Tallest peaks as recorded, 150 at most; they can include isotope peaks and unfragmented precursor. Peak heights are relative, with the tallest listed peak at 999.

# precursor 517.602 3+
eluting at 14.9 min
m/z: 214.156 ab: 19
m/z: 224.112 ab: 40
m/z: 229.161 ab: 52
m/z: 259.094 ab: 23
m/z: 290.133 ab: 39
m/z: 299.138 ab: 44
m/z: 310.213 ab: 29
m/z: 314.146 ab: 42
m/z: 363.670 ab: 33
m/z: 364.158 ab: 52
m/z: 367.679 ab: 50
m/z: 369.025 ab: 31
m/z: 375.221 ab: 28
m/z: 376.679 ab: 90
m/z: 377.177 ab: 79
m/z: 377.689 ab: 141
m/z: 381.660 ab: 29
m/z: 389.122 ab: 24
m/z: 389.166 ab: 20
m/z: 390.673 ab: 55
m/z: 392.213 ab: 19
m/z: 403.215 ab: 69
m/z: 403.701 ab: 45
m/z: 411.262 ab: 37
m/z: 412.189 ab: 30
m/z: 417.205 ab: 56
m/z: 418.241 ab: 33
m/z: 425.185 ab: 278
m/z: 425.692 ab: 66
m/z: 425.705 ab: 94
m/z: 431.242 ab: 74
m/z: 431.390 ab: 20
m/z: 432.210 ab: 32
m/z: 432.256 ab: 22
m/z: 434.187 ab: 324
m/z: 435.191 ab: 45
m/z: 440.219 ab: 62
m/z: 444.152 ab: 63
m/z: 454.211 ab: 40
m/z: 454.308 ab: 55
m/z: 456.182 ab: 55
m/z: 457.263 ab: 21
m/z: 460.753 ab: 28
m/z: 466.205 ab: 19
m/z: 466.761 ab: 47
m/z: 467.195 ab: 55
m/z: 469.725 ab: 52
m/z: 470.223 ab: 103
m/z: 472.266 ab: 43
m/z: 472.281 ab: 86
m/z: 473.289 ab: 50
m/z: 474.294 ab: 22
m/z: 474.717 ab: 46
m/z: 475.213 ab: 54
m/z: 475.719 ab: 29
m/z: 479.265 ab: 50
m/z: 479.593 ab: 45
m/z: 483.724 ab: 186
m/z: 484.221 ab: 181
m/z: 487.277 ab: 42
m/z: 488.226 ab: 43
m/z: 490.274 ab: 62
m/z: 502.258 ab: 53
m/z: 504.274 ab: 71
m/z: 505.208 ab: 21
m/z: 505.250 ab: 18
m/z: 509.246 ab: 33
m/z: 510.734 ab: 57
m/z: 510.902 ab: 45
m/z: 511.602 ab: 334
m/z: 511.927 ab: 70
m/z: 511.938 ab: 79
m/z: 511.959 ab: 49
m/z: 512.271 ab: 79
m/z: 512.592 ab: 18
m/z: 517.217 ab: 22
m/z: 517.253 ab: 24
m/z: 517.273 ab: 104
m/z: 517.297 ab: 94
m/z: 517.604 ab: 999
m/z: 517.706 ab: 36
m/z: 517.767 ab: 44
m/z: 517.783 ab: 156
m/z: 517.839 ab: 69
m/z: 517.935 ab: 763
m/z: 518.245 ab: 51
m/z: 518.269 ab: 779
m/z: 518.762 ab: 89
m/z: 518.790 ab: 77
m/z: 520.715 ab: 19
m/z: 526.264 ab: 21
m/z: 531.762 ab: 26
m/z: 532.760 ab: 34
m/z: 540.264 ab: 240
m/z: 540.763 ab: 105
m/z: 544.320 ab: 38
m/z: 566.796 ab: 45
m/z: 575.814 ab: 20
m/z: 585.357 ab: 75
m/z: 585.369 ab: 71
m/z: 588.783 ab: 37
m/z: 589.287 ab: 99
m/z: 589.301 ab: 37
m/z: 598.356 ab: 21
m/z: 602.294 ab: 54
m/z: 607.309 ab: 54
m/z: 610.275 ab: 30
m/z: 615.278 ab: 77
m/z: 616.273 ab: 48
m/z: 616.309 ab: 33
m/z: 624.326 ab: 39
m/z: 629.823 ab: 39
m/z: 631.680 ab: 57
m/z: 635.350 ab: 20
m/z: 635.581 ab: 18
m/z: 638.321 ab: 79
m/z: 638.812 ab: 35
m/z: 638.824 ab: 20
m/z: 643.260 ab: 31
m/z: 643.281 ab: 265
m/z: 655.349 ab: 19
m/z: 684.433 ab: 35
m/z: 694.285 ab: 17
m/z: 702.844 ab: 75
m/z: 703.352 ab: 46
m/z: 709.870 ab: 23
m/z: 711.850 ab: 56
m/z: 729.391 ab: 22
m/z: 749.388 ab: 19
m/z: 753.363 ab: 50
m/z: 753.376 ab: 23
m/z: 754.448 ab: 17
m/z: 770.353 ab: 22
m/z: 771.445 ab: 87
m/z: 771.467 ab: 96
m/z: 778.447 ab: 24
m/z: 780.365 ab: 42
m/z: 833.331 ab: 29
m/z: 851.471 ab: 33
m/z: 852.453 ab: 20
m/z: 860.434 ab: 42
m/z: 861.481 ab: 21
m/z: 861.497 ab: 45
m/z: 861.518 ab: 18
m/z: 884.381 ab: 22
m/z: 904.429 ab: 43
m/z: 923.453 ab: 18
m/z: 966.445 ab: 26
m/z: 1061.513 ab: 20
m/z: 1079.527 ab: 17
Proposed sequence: DERNQHSVLPVEK (prob. 0.99)
Modified residues: none
Monoisotopic mass: 1549.7849 Da
Share of listed intensity explained: 39%
Species: Bos taurus
Ions assigned:
375.221 → y3
472.281 → y4
585.357 → y5
684.433 → y6
771.467 → y7
575.814 → y10^2+
643.281 → b5
390.673 → b6^2+
434.187 → b7^2+
966.445 → b8
483.724 → b8^2+
1079.527 → b9
540.264 → b9^2+
588.783 → b10^2+
638.321 → b11^2+
702.844 → b12^2+
754.448 → y7-17
709.870 → y12-17^2+
425.185 → b7-18^2+
474.717 → b8-18^2+
475.213 → b8-17^2+
1061.513 → b9-18
531.762 → b9-17^2+
629.823 → b11-17^2+
511.602 → parent-18^3+
511.927 → parent-17^3+
517.604 → parent^3+
310.213 → int(VLP)
473.289 → y4 iso1
474.294 → y4 iso2
475.719 → b8-17^2+ iso1
484.221 → b8^2+ iso1
511.938 → parent-18^3+ iso1
512.271 → parent-18^3+ iso2
540.763 → b9^2+ iso1
638.824 → b11^2+ iso1
703.352 → b12^2+ iso1

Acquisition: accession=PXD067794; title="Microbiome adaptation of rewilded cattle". In terms of species, the sample is from Bos taurus. The digest was prepared with trypsin. For these measurements the instrument was timsTOF Pro.